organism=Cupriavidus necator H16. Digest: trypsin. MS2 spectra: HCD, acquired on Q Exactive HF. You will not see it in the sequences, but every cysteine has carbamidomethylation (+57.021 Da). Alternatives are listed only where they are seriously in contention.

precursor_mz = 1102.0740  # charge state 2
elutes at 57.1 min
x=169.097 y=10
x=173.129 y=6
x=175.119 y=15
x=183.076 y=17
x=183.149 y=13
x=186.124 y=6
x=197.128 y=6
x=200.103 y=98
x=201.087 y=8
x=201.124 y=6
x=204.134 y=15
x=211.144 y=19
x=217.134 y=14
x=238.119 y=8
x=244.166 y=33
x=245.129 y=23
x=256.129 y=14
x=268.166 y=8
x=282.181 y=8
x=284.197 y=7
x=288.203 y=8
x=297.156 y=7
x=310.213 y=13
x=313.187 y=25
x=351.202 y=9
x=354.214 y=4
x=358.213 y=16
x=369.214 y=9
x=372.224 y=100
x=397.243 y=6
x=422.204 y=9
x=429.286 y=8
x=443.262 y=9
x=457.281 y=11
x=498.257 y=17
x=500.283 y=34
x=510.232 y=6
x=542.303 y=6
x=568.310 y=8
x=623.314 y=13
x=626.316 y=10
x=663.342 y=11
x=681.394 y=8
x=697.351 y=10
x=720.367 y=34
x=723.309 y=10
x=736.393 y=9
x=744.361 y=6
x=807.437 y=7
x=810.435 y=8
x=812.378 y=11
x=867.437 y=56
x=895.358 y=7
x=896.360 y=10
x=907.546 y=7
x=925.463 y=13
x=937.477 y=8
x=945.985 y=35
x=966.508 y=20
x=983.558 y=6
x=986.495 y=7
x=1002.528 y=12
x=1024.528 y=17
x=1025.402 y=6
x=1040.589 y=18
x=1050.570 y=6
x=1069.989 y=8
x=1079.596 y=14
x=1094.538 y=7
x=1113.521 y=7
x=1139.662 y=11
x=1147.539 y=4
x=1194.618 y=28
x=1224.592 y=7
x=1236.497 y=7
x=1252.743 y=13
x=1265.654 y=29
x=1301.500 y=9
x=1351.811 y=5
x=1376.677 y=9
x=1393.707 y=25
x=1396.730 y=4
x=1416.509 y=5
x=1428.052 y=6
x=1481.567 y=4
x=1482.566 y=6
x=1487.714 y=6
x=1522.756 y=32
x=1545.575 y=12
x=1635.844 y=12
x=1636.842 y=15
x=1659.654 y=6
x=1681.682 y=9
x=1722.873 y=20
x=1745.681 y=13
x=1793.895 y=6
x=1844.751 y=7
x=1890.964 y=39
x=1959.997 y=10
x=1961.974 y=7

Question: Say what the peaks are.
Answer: y2 +GK 204.134, y4 +PA 372.224, y5 +A 443.262, y6 +G 500.283, y7 +Y 663.342, y8 +G 720.367, y9 +F 867.437, y10 +V 966.508, y11 +L 1079.596, y12 +D 1194.618, y13 +A 1265.654, y14 +Q 1393.707, y15 +E 1522.756, y16 +L 1635.844, y17 +S 1722.873, y18 +A 1793.895, y19 +P 1890.964, y19++ 945.985, y20++ +L 1002.528, b2 +AQ 200.103, b3 +L 313.187, b6 +PAS 568.310, b7 +L 681.394, b8 +E 810.435, y2-H2O 186.124, y4-H2O 354.214, y14-NH3 1376.677, y19-NH3++ 937.477, b2-NH3 183.076, internal PA 169.097, internal SL-CO 173.129, internal LP-CO 183.149, internal SL 201.124, internal LP 211.144, internal PAS-H2O 238.119, internal PAS 256.129, internal LPA 282.181, internal GAPA 297.156, internal LPAS 369.214, internal PASLE 498.257, internal PASLEQ 626.316, y16 iso1 1636.842

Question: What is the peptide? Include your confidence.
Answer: AQLPASLEQADLVFGYGAPAGK (99%)